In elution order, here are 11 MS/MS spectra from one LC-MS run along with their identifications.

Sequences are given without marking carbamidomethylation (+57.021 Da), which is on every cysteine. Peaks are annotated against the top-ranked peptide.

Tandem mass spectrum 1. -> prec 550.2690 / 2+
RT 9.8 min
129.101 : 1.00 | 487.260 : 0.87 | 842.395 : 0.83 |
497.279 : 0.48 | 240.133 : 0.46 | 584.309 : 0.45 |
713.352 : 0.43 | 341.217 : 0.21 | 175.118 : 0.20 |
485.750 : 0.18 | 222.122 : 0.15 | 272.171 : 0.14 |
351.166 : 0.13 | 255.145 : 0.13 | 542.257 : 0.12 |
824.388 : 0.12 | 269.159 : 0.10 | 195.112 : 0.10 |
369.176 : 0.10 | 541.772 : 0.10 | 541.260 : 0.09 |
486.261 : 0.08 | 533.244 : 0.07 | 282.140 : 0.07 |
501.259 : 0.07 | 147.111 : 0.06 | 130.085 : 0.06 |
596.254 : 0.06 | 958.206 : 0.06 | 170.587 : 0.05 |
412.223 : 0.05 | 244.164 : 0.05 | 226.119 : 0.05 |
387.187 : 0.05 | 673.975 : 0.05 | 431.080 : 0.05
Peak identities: {"y1": 175.118, "int. PQ": 226.119, "b2-H2O": 240.133, "y2-NH3": 255.145, "y2": 272.171, "b3-H2O": 369.176, "b3": 387.187, "y8²⁺": 485.750, "y4": 497.279, "prec-H2O²⁺": 541.260, "y5": 584.309, "y6": 713.352, "y7-H2O": 824.388, "y7": 842.395}
Shortlist: {"EKEESPQPR": "99%"}
Mods: none | Precursor mass error: -6.5 ppm | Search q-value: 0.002

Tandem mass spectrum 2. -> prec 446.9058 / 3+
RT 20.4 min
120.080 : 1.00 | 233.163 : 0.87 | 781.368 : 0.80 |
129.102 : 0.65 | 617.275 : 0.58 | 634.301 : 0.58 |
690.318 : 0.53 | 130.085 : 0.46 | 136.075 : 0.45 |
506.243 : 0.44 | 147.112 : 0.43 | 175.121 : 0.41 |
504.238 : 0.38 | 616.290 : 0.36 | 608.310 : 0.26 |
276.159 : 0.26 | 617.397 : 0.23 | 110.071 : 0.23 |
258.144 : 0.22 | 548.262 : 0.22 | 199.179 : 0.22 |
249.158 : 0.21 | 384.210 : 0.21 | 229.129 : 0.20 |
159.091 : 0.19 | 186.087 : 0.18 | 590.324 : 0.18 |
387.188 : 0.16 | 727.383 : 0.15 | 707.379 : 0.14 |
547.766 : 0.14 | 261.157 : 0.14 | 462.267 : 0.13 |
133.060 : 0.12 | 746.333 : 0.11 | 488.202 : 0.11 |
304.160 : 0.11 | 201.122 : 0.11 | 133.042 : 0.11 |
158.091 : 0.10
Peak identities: {"imm. H": 110.071, "y1-NH3": 158.091, "y1": 175.121, "a2": 199.179, "y4": 462.267, "y9-H2O²⁺": 547.766, "y9-NH3²⁺": 548.262, "y5": 590.324, "y6": 727.383}
Shortlist: {"LLQEQHQLSSR": "90%"}
Mods: none | Precursor mass error: -7.2 ppm | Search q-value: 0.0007

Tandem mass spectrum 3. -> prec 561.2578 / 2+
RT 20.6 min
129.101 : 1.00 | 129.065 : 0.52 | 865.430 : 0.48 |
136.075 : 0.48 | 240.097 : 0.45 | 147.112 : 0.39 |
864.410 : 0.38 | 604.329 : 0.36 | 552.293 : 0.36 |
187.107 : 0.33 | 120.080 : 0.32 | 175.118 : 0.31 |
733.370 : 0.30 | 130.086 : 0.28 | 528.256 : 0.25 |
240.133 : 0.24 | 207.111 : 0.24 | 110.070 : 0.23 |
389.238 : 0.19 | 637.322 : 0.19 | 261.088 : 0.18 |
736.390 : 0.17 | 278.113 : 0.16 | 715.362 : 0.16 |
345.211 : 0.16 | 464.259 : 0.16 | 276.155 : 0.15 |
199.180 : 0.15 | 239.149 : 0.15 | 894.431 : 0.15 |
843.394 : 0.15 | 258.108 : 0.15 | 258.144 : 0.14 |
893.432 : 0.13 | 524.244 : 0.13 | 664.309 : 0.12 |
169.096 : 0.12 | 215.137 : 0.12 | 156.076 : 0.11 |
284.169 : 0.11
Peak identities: {"y1-H2O": 129.101, "y1-NH3": 130.086, "y1": 147.112, "b2-H2O": 240.097, "b2": 258.108, "y2-H2O": 258.144, "y2": 276.155, "y3": 389.238, "y5": 604.329, "y6-H2O": 715.362, "y6": 733.370, "y7": 864.410}
Shortlist: {"EQMESQLEK": "99%"}
Mods: none | Precursor mass error: -5.3 ppm | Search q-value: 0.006

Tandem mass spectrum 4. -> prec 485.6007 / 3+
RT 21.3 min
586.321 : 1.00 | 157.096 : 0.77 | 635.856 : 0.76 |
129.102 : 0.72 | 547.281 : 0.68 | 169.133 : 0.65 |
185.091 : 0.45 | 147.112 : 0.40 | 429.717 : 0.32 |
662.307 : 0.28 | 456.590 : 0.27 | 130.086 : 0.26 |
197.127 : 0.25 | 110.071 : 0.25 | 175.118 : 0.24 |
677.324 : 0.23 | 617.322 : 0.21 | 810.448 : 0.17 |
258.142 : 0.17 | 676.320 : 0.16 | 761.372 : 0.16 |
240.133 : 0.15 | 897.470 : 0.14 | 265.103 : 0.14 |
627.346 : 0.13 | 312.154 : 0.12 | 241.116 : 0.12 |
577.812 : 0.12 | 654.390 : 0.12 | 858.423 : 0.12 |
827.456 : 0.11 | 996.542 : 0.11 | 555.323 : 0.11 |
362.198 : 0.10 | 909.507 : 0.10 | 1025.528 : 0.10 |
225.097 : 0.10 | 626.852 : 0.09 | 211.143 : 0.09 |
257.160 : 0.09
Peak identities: {"y1-H2O": 129.102, "y1-NH3": 130.086, "y1": 147.112, "a2": 157.096, "int. PV-CO": 169.133, "b2": 185.091, "int. PV": 197.127, "int. PL": 211.143, "y2-H2O": 257.160, "y2-NH3": 258.142, "y3": 362.198, "y13³⁺": 456.590, "y11-NH3²⁺": 577.812, "y11²⁺": 586.321, "y6": 617.322, "y12-H2O²⁺": 626.852, "y12-NH3²⁺": 627.346, "y12²⁺": 635.856, "y8": 827.456}
Shortlist: {"SPVSTRPLPSASQK": "90%"}
Mods: none | Precursor mass error: -5.9 ppm | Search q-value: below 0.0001

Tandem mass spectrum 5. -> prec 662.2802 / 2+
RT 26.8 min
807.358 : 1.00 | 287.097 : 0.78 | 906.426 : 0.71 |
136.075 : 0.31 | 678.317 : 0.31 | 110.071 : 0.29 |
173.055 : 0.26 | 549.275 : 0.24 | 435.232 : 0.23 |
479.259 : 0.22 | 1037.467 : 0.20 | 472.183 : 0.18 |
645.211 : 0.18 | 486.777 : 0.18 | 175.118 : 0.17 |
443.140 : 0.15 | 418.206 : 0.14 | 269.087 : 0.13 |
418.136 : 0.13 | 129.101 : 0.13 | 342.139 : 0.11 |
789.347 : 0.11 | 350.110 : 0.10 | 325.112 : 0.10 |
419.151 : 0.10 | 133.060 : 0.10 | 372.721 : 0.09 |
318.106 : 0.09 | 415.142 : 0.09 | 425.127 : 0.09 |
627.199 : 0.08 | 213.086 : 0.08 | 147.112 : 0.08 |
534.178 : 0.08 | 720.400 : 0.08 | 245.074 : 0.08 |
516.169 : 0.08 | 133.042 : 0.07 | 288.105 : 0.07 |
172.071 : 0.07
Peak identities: {"imm. Y": 136.075, "int. GN": 172.071, "b2": 173.055, "y1": 175.118, "b3-H2O": 269.087, "b3": 287.097, "b4": 418.136, "y3-NH3": 418.206, "y3": 435.232, "y4": 549.275, "y5": 678.317, "y6-H2O": 789.347, "y6": 807.358, "y7": 906.426, "y8": 1037.467}
Shortlist: {"DGNMVEENPYR": "99%"}
Mods: none | Precursor mass error: -7.8 ppm | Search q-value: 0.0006

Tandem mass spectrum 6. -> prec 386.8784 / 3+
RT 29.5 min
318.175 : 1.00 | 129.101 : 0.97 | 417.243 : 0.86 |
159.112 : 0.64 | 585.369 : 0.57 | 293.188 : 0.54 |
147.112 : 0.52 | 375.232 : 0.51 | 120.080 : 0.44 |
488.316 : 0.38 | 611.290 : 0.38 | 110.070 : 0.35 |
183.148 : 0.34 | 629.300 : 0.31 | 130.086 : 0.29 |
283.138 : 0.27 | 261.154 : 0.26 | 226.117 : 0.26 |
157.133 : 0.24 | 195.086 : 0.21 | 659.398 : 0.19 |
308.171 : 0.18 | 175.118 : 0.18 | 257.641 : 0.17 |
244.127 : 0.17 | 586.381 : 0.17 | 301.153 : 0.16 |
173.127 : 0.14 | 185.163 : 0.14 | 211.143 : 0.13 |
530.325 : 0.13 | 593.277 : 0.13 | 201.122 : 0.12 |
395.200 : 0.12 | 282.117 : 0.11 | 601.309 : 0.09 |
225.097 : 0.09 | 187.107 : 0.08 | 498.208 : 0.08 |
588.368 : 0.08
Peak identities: {"imm. H": 110.070, "imm. F": 120.080, "y1-H2O": 129.101, "y1-NH3": 130.086, "y1": 147.112, "int. SL-CO": 173.127, "int. GH": 195.086, "int. SL": 201.122, "int. HS": 225.097, "y2-NH3": 244.127, "y2": 261.154, "int. GHS": 282.117, "y3-NH3": 301.153, "b3": 308.171, "y3": 318.175, "b4": 395.200, "y4": 417.243, "y5": 530.325, "a6": 601.309, "b6-H2O": 611.290, "b6": 629.300}
Shortlist: {"LGHSFSLVGNK": "99%"}
Mods: none | Precursor mass error: -5.1 ppm | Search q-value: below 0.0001

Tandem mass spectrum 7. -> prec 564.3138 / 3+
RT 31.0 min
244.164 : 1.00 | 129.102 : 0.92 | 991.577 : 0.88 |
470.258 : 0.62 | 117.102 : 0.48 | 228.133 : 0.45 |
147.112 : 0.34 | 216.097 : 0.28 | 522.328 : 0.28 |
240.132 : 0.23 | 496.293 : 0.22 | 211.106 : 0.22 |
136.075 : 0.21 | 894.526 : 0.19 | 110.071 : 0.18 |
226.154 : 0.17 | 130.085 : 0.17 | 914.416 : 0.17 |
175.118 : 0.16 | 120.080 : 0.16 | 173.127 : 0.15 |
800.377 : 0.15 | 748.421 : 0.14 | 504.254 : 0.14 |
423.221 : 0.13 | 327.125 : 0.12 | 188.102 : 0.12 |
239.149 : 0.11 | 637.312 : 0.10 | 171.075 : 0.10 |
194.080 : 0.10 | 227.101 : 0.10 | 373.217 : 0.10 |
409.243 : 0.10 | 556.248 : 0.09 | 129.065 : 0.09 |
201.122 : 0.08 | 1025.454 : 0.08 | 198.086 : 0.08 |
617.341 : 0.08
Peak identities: {"y1-H2O": 129.102, "y1-NH3": 130.085, "y1": 147.112, "b2-NH3": 211.106, "y2-H2O": 226.154, "int. PE": 227.101, "b2": 228.133, "y2": 244.164, "int. PPTL": 409.243, "y4": 470.258, "y9²⁺": 496.293, "int. PPTLI": 522.328, "y8": 894.526, "y9": 991.577}
Shortlist: {"VQESQKPPTLIPEPK": "90%"}
Mods: none | Precursor mass error: -6.2 ppm | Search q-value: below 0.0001
Looks chimeric with: NTNYDVFEK, 2+, precursor 565.26. Ions: b2 216.097, y3 423.221, y5 637.312, y6 800.377, y7 914.416

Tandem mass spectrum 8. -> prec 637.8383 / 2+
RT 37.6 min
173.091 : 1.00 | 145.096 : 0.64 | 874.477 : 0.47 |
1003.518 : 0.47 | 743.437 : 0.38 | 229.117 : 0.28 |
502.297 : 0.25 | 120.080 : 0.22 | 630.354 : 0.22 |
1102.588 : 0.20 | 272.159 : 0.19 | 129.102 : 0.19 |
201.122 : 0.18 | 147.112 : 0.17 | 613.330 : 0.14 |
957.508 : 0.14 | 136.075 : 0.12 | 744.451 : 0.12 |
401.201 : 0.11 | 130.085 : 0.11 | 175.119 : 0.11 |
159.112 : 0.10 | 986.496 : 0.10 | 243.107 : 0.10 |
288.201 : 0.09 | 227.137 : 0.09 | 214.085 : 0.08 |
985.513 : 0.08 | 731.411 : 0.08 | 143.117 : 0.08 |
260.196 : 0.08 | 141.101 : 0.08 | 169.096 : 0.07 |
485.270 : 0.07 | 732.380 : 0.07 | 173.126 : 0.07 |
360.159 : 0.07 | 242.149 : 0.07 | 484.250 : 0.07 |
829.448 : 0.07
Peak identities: {"y1-H2O": 129.102, "y1-NH3": 130.085, "a2": 145.096, "y1": 147.112, "b2": 173.091, "int. VE-CO": 201.122, "int. VE": 229.117, "int. LQ": 242.149, "int. QN": 243.107, "y2": 260.196, "b3": 272.159, "int. VEM": 360.159, "b4": 401.201, "int. LQNQ": 484.250, "y4-NH3": 485.270, "y4": 502.297, "y5-NH3": 613.330, "y5": 630.354, "y6": 743.437, "y7": 874.477, "y8-H2O": 985.513, "y8-NH3": 986.496, "y8": 1003.518, "y9": 1102.588}
Shortlist: {"TAVEMLQNQLK": "99%"}
Mods: none | Precursor mass error: -6.3 ppm | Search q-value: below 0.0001

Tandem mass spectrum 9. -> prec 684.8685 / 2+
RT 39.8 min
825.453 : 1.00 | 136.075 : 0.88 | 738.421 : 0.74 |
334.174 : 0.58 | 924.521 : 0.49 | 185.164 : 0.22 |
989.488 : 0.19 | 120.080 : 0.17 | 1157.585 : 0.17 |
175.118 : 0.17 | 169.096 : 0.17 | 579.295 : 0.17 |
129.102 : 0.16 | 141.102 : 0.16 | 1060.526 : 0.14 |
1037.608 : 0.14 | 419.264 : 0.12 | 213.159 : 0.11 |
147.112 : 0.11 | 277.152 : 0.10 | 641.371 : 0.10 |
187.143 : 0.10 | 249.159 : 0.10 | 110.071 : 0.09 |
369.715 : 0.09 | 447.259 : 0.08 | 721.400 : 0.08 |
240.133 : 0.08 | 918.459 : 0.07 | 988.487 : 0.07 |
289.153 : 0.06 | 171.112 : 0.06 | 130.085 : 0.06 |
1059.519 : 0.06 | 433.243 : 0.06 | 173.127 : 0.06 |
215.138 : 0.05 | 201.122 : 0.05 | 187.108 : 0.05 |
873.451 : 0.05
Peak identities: {"y1": 175.118, "a2": 185.164, "b2": 213.159, "y5-H2O": 641.371, "y8": 988.487, "y9": 1059.519}
Shortlist: {"LVPAAEEEELLR": "90%"}
Mods: none | Precursor mass error: -5.3 ppm | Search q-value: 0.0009

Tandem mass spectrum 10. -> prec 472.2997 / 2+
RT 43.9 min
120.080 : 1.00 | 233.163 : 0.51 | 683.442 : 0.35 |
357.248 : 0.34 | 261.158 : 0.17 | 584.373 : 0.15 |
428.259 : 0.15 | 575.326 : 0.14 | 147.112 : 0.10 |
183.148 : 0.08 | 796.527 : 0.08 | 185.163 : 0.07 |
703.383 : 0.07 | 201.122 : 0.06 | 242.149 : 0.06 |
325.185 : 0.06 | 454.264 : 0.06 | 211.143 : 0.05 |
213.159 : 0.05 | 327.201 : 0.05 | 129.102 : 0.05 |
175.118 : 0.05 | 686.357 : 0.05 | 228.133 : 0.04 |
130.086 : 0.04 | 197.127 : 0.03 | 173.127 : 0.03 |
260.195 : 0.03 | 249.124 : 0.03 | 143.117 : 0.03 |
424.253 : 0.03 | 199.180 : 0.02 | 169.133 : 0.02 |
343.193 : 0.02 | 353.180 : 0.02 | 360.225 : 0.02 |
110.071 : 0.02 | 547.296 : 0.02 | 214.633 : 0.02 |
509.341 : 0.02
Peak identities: {"imm. F": 120.080, "y1-H2O": 129.102, "y1-NH3": 130.086, "y1": 147.112, "int. PI-CO": 183.148, "int. LV-CO": 185.163, "int. PI": 211.143, "int. LV": 213.159, "int. LN": 228.133, "a2": 233.163, "y2": 260.195, "b2": 261.158, "int. LNP": 325.185, "int. VLN": 327.201, "y3": 357.248, "b3": 360.225, "int. VLNP": 424.253, "y4-NH3": 454.264, "y5": 584.373, "y6": 683.442, "y7": 796.527}
Shortlist: {"FLVLNPIK": "99%"}
Mods: none | Precursor mass error: -5.7 ppm | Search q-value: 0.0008

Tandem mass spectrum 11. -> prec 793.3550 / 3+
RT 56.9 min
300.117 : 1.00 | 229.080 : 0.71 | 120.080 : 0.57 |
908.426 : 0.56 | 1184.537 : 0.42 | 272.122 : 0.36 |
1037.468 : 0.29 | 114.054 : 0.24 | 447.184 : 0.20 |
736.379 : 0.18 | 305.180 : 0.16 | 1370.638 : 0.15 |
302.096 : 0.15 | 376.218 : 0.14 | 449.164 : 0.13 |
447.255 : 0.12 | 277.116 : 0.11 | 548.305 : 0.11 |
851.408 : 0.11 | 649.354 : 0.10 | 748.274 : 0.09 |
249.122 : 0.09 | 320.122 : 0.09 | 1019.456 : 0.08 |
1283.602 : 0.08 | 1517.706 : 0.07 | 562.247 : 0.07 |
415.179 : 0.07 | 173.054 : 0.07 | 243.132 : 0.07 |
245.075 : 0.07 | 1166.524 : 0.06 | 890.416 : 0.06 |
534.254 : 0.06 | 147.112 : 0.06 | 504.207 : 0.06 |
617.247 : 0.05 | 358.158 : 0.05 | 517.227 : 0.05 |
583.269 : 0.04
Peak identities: {"b1": 114.054, "imm. F": 120.080, "y1": 147.112, "int. GD": 173.054, "b2": 229.080, "int. EL": 243.132, "int. DE": 245.075, "int. FE-CO": 249.122, "a3": 272.122, "int. FE": 277.116, "b3": 300.117, "int. GDE": 302.096, "y3": 305.180, "int. FGD": 320.122, "int. DEL": 358.158, "y4": 376.218, "int. GDEL": 415.179, "b4": 447.184, "y5": 447.255, "int. FGDE": 449.164, "b5": 504.207, "y6": 548.305, "y7": 649.354, "y8": 736.379, "b7": 748.274, "y9": 851.408, "y10-H2O": 890.416, "y10": 908.426, "y11-H2O": 1019.456, "y11": 1037.468, "y12-H2O": 1166.524, "y12": 1184.537, "y13": 1283.602, "y14": 1370.638, "y15": 1517.706}
Shortlist: {"(ac)-ADAFGDELFSVFEGDSTTAAGTK": "99%"}
Mods: acetylation on the N-terminus | Precursor mass error: -7.0 ppm | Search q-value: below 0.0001

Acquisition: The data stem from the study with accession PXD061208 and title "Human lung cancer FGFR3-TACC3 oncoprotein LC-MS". The sample is from Homo sapiens. Experimental condition: strain: A549; material: cell lysate immunoprecipitate; extract: anti-FLAG immunoprecipitation. The protein sample was treated with trypsin for digestion. Acquisition: HCD on Orbitrap Exploris 480.